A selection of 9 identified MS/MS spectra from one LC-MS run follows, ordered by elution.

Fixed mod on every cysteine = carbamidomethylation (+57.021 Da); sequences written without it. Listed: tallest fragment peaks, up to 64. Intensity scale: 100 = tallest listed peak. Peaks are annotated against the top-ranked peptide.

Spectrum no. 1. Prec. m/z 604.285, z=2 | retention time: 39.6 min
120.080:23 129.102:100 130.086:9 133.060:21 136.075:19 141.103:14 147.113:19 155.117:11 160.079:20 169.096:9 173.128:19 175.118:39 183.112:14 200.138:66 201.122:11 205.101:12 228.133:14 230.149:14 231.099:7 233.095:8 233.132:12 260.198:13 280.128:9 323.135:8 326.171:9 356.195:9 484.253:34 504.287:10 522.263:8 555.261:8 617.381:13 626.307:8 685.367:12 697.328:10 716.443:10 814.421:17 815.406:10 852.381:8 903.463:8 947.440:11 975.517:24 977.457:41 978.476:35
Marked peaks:
133.060: y1 +N
280.128: y2 +F
522.263: y4 +NK
852.381: y7 +NTD
228.133: b2 +NL
356.195: b3 +Q
200.138: a2
120.080: immonium F
Top candidate: NLQNTDNKFN, 98%
Chemical formula: C50H78N16O19; Calculated mass: 1206.5629 Da; Bond coverage: 5 of 9; Precursor neutral mass: 1206.555 Da; Residues the ladder does not order: N1-L2, N4-D6, N7-K8

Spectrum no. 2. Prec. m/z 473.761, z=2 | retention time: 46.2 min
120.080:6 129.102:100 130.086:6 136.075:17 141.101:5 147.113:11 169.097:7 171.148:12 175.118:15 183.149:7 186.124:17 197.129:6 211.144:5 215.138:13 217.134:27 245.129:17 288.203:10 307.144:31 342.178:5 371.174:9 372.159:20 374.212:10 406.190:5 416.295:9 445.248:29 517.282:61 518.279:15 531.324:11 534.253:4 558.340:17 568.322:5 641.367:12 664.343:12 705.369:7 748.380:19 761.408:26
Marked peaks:
147.113: y1 +K
307.144: y2 +C
517.282: y4 +PI
664.343: y5 +F
761.408: y6 +P
445.248: y7^2+ +K
186.124: b2 +GK
129.102: y1-18
130.086: y1-17
169.097: b2-17
371.174: PIC internal
120.080: immonium F
Top candidate: GKPFPICK, 99%
Chemical formula: C44H71N11O10S; Calculated mass: 945.5106 Da; Bond coverage: 6 of 7; Protein: Titin (Ttn, A0A8I5ZUN3); Protein positions: 30487-30494; Organism: Rattus norvegicus; Precursor neutral mass: 945.507 Da; Residues the ladder does not order: P5-I6

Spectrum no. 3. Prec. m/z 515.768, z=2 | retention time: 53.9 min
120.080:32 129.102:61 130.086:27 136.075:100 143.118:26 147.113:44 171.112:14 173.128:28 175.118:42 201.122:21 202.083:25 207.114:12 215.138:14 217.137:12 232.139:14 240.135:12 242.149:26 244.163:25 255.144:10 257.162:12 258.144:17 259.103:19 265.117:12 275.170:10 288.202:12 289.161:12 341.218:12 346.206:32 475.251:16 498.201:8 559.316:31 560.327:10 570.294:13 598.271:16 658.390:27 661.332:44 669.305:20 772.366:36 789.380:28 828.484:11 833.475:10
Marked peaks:
147.113: y1 +K
275.170: y2 +Q
346.206: y3 +A
475.251: y4 +E
661.332: y5 +W
789.380: y6 +Q
242.149: b3 +AGI
129.102: y1-18
130.086: y1-17
257.162: y2-18
258.144: y2-17
772.366: y6-17
Top candidate: AGIQWEAQK, 99%
Chemical formula: C46H71N13O14; Calculated mass: 1029.5243 Da; Bond coverage: 6 of 8; Precursor neutral mass: 1029.521 Da; Residues the ladder does not order: A1-I3

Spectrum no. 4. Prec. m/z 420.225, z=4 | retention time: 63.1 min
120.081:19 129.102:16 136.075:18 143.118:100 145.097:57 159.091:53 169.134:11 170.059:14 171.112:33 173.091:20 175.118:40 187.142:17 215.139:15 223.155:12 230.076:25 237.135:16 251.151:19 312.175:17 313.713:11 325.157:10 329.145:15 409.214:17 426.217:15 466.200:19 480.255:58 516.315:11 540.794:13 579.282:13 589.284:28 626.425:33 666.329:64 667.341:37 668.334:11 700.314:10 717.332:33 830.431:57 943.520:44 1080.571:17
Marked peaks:
175.118: y1 +R
312.175: y2 +H
426.217: y3 +N
589.284: y4 +Y
717.332: y5 +Q
830.431: y6 +L
943.520: y7 +L
1080.571: y8 +H
540.794: y8^2+
171.112: b2 +VA
700.314: y5-17
143.118: a2
223.155: HL-28 internal
230.076: ND internal
237.135: VH internal
251.151: HL internal
329.145: VND internal
466.200: NDVH internal
136.075: immonium Y
Top candidate: VAVNDVHLLQYNHR, 99%
Chemical formula: C74H116N24O21; Calculated mass: 1676.8747 Da; Bond coverage: 9 of 13; Precursor neutral mass: 1676.871 Da; Residues the ladder does not order: V1-A2, V3-V6

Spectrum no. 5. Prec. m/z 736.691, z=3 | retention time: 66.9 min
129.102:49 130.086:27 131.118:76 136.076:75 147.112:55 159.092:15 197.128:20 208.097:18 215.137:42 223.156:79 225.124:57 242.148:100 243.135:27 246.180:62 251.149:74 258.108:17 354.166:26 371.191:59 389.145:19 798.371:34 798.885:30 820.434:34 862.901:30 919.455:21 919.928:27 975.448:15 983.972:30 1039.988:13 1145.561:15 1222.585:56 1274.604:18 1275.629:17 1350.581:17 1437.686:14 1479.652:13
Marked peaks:
147.112: y1 +K
246.180: y2 +V
1145.561: y9
1274.604: y10 +E
1437.686: y11 +Y
798.371: y13^2+ +GT
862.901: y14^2+ +E
919.455: y15^2+ +L
983.972: y16^2+ +E
242.148: b2 +LQ
371.191: b3 +E
129.102: y1-18
130.086: y1-17
975.448: y16-17^2+
225.124: b2-17
354.166: b3-17
258.108: QE internal
136.076: immonium Y
Top candidate: LQELEGTYEENERELEVK, 99%
Chemical formula: C94H150N24O37; Calculated mass: 2207.0594 Da; Bond coverage: 9 of 17; Protein: Laminin subunit beta-2 (Lamb2, P15800); Protein positions: 1755-1772; Organism: Rattus norvegicus; Precursor neutral mass: 2207.051 Da; Residues the ladder does not order: L1-Q2, G6-T7, E10-E16

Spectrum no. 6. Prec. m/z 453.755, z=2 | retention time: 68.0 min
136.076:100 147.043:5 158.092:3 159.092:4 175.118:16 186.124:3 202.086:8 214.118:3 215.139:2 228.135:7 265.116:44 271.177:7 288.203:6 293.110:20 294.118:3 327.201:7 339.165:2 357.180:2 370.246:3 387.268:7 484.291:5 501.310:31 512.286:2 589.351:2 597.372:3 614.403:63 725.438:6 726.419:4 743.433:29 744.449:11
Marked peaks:
175.118: y1 +R
288.203: y2 +L
387.268: y3 +V
501.310: y4 +N
743.433: y6 +EI
293.110: b2 +YE
158.092: y1-17
271.177: y2-17
370.246: y3-17
597.372: y5-17
265.116: a2
214.118: NV internal
228.135: IN internal
327.201: INV internal
136.076: immonium Y
Top candidate: YEINVLR, 99%
Chemical formula: C41H67N11O12; Calculated mass: 905.4971 Da; Bond coverage: 6 of 6; Protein: Troponin T, cardiac muscle (Tnnt2, P50753); Protein positions: 270-276; Organism: Rattus norvegicus; Precursor neutral mass: 905.495 Da; Residues the ladder does not order: none

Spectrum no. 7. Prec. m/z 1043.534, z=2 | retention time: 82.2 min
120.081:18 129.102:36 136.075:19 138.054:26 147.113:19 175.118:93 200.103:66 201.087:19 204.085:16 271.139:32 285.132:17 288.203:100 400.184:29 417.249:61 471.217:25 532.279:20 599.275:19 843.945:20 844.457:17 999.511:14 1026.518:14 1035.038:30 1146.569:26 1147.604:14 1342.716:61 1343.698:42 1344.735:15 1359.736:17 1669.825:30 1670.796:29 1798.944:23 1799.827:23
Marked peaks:
175.118: y1 +R
288.203: y2 +L
417.249: y3 +E
532.279: y4 +D
1359.736: y11
843.945: y14^2+ +AQQ
200.103: b2 +AQ
271.139: b3 +A
400.184: b4 +E
471.217: b5 +A
599.275: b6 +Q
1669.825: b15
999.511: y8-17
1146.569: y9-17
1342.716: y11-17
1035.038: p-17^2+
201.087: AE internal
120.081: immonium F
Top candidate: AQAEAQQPVFNTLRDELR, 99%
Chemical formula: C89H144N28O30; Calculated mass: 2085.0603 Da; Bond coverage: 10 of 17; Precursor neutral mass: 2085.053 Da; Residues the ladder does not order: A1-Q2, P8-R14

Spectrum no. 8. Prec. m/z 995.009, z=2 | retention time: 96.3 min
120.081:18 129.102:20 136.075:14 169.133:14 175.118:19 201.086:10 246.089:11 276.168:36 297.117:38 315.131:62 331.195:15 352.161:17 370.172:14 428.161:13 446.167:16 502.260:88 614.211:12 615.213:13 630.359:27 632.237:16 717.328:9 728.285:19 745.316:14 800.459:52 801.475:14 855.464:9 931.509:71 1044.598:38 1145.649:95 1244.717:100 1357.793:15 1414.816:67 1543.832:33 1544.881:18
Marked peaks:
175.118: y1 +R
276.168: y2 +T
502.260: y4 +PE
630.359: y5 +K
800.459: y7 +GL
931.509: y8 +M
1044.598: y9 +I
1145.649: y10 +T
1244.717: y11 +V
1357.793: y12 +I
1414.816: y13 +G
1543.832: y14 +E
201.086: b2 +EA
315.131: b3 +N
446.167: b4 +M
632.237: b6 +EG
745.316: b7 +I
297.117: b3-18
428.161: b4-18
615.213: b6-17
728.285: b7-17
717.328: a7
246.089: NM internal
Top candidate: EANMEGIVTIMGLKPETR, 99%
Chemical formula: C84H145N23O28S2; Calculated mass: 1988.0071 Da; Bond coverage: 14 of 17; Protein: Neural cell adhesion molecule 1 (Ncam1, P13596); Protein positions: 565-582; Organism: Rattus norvegicus; Precursor neutral mass: 1988.003 Da; Residues the ladder does not order: E1-A2, G12-L13, P15-E16

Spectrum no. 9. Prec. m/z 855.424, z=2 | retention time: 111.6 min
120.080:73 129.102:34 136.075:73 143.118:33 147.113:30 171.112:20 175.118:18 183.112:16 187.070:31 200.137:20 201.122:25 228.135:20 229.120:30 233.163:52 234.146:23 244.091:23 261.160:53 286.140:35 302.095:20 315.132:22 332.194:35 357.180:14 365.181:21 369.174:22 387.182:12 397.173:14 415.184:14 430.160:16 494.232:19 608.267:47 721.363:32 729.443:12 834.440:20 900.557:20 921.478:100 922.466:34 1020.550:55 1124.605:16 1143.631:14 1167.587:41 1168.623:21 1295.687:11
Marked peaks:
147.113: y1 +K
234.146: y2 +S
365.181: y3 +M
494.232: y4 +E
608.267: y5 +N
721.363: y6 +L
834.440: y7 +L
921.478: y8 +S
1020.550: y9 +V
1167.587: y10 +F
1295.687: y11 +Q
229.120: b2 +LD
286.140: b3 +G
415.184: b4 +E
129.102: y1-18
397.173: b4-18
201.122: a2
187.070: GE internal
228.135: LN internal
315.132: GEQ internal
357.180: LNE internal
430.160: DGEQ internal
120.080: immonium F
Top candidate: LDGEQFVSLLNEMSK, 99%
Chemical formula: C74H120N18O26S; Calculated mass: 1708.8342 Da; Bond coverage: 13 of 14; Protein: ATP-binding cassette, subfamily A (ABC1), member 8a (Abca8a, D3ZCF8); Protein positions: 821-835; Organism: Rattus norvegicus; Precursor neutral mass: 1708.833 Da; Residues the ladder does not order: L1-D2

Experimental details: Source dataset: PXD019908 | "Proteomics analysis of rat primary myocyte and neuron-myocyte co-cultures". Source organism: Rattus norvegicus. The digesting enzyme was trypsin. Analysis was carried out on Q Exactive.